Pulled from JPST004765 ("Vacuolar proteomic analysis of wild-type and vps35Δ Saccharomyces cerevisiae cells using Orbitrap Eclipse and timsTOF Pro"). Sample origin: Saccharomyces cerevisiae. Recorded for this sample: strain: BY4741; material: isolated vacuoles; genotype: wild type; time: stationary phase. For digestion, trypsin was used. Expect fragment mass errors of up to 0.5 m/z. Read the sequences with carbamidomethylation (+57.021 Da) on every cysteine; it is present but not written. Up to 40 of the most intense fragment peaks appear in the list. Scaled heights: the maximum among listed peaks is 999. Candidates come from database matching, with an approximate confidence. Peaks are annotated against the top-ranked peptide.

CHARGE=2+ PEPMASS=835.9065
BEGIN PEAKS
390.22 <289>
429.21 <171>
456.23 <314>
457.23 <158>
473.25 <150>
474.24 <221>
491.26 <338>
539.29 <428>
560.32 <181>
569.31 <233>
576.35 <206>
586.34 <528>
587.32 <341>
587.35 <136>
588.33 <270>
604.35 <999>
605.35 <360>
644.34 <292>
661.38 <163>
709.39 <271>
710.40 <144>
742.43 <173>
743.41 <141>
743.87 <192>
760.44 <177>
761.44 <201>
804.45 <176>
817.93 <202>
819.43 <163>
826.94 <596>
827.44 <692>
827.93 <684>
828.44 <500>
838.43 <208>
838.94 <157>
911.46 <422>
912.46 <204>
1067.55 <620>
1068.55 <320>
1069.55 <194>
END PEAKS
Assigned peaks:
* 539.29 = y5
* 709.39 = y7
* 911.46 = y9
* 456.23 = y9^2
* 1067.55 = y11
* 390.22 = b3
* 491.26 = b4
* 604.35 = b5
* 661.38 = b6
* 760.44 = b7
* 473.25 = b4-H2O
* 474.24 = b4-NH3
* 586.34 = b5-H2O
* 644.34 = b6-NH3
* 742.43 = b7-H2O
* 576.35 = a5
* 819.43 = a8
* 826.94 = precursor-H2O^2
* 605.35 = b5 iso1
* 710.40 = y7 iso1
* 912.46 = y9 iso1
* 1068.55 = y11 iso1
Leading candidate: QFNTIGVSDGISM(+15.99)GTK
Confidence: strong, 90%
Other possibilities: none close
Theoretical neutral mass: 1669.7981 Da
Mass error: +0.2 ppm
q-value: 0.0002
Protein: Dihydroxy-acid dehydratase, mitochondrial (ILV3, P39522)
Organism: Saccharomyces cerevisiae
Observed mass: 1669.798 Da
Order taken from the database: Q1-N3, S8-D9, G10-I11, S12-K16